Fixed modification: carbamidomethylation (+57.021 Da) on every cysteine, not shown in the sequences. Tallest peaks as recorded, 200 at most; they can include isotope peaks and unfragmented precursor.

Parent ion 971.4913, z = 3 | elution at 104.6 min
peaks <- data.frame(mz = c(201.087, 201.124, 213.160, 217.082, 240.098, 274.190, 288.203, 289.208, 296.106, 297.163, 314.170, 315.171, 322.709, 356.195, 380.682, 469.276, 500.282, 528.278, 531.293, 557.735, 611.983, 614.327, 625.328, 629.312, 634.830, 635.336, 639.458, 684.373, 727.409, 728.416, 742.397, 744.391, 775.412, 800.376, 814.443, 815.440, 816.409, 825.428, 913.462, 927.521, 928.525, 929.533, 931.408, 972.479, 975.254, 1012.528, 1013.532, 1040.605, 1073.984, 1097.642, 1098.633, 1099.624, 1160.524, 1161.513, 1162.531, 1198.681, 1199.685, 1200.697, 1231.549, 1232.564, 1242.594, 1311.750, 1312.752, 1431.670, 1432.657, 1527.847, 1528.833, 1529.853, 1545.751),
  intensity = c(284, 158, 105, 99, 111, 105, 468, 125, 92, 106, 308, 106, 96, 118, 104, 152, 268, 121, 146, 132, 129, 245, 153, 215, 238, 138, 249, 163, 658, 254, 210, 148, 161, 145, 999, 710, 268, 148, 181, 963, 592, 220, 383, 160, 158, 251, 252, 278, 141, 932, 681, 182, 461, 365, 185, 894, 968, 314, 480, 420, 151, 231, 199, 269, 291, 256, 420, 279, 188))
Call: KPSETQELVQQVLSLATQDSDNPDLR as its M+1 isotope
Reliability: moderate, 80%
Runners-up: none close
Explained peaks: 288.20 y2; 289.21 y2 M+1; 356.20 internal-VQQ; 469.28 internal-LVQQ; 500.28 y4; 614.33 y5; 634.83 b11++; 635.34 b11++ M+1; 684.37 b12++; 775.41 b14-H2O++; 800.38 b7; 913.46 b8; 931.41 y8; 1012.53 b9; 1013.53 b9 M+1; 1160.52 y10; 1231.55 y11; 1431.67 y13

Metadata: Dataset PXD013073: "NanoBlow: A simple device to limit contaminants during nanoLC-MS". Species of origin: Mus musculus. Conditions of this sample: material: brain tryptic digest; dose: 100 ng peptide injected. The digestion used trypsin. Which instrument and fragmentation? Q Exactive and HCD.